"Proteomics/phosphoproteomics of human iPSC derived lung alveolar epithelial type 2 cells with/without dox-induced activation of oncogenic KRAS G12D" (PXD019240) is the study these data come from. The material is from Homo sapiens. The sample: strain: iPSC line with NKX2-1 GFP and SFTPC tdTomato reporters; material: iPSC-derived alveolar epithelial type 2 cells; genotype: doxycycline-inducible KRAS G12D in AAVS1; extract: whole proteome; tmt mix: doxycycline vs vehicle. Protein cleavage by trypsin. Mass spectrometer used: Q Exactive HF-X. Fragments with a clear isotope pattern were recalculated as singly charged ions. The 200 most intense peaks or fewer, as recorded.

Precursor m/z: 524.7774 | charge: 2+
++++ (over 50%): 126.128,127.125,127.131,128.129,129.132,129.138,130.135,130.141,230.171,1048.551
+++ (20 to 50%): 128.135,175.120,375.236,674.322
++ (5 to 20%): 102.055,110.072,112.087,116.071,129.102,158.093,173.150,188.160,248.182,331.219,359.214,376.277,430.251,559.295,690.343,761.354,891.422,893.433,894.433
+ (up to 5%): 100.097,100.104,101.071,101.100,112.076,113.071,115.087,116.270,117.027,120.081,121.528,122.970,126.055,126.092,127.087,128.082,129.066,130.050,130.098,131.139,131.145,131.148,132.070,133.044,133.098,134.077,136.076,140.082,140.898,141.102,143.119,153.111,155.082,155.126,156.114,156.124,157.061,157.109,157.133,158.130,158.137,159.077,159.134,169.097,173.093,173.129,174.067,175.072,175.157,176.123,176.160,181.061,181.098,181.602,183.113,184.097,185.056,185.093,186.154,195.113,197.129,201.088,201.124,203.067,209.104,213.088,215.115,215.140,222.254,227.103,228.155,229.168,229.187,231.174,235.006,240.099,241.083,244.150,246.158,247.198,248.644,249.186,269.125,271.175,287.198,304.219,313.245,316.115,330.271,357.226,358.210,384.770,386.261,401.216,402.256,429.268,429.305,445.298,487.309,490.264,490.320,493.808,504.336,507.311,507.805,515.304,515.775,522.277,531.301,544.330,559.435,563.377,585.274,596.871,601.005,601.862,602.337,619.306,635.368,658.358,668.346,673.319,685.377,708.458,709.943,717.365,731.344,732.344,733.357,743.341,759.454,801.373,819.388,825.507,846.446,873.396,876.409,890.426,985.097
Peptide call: (+229.16)-EAEDSLR (almost certain, 99%)
Mods: a TMT 6/10/11-plex tag on the N-terminus | Formula: C40[13C]4H74N11[15N]O17 | Monoisotopic mass: 1047.5399 Da | Precursor mass error: +0.3 ppm | Bond coverage: 6 of 6 | Species: Homo sapiens | Residues whose order the peaks leave open: none
Interpreted peaks:
ion	m/z
imm(E)	102.055
imm(R-17)	112.087
reporter	126.128
reporter	127.125
reporter	127.131
reporter	128.129
reporter	128.135
reporter	129.132
reporter	129.138
reporter	130.135
reporter	130.141
reporter	131.139
reporter	131.145
reporter	131.148
y1-18	157.109
y1-17	158.093
y1	175.120
y1 M+1	176.123
whole tag	230.171
whole tag M+1	231.174
y2-17	271.175
AED internal	316.115
a1	331.219
y3-18	357.226
y3-17	358.210
b1	359.214
y3	375.236
a2	402.256
b2	430.251
y4	490.264
p-18^2	515.775
a3	531.301
b3	559.295
y5	619.306
y6-17	673.319
b4	674.322
y6	690.343
a5	733.357
b5-18	743.341
b5	761.354
p	1048.551